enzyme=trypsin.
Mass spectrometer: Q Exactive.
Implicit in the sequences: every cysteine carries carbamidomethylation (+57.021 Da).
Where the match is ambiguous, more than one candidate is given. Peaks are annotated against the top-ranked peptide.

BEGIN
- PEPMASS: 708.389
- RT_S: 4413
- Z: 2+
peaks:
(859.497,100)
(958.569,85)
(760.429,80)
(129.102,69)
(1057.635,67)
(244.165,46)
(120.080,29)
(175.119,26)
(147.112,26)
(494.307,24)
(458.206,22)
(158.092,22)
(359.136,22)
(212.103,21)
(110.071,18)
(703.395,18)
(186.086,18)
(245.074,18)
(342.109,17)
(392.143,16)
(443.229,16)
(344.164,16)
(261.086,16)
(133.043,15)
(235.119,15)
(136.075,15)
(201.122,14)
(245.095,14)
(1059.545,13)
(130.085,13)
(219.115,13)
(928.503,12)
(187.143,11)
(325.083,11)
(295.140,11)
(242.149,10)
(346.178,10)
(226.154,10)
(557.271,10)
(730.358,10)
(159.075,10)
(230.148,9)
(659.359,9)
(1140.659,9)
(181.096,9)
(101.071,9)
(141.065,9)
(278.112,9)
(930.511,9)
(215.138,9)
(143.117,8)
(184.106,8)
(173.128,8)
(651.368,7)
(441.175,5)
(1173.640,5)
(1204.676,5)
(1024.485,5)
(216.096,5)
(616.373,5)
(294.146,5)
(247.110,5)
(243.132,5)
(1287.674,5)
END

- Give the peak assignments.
  - y1 +R, 175.119
- y5, 616.373
- y7 +GS, 760.429
- y8 +V, 859.497
- y9 +V, 958.569
- y10 +V, 1057.635
- y11 +M[Oxidation], 1204.676
- y12++ +P, 651.368
- b2 +NP, 212.103
- b3 +M[Oxidation], 359.136
- b4 +V, 458.206
- b5 +V, 557.271
- y1-NH3, 158.092
- b3-CH4SO, 295.140
- b3-NH3, 342.109
- b4-NH3, 441.175
- a2, 184.106
- SI-CO internal, 173.128
- SI internal, 201.122
- M[Oxidation]V-CO internal, 219.115
- LQ internal, 242.149
- PM[Oxidation] internal, 245.095
- M[Oxidation]V internal, 247.110
- PM[Oxidation]V internal, 344.164
- M[Oxidation]VV internal, 346.178
- PM[Oxidation]VV internal, 443.229
- immonium Q, 101.071

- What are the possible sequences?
  - NPM[Oxidation]VVVGSSILQR	99%

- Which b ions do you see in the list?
  b2, b3, b4 and b5.

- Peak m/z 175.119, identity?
  The signal at m/z 175.119 corresponds to y1, namely the last residue (R), charge 1+.

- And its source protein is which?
  NADH-ubiquinone oxidoreductase 75 kDa subunit, mitochondrial (MEDL_3573, A0A8S3Q200), residues 496 to 508; the same sequence is also encoded elsewhere (other genes: 1).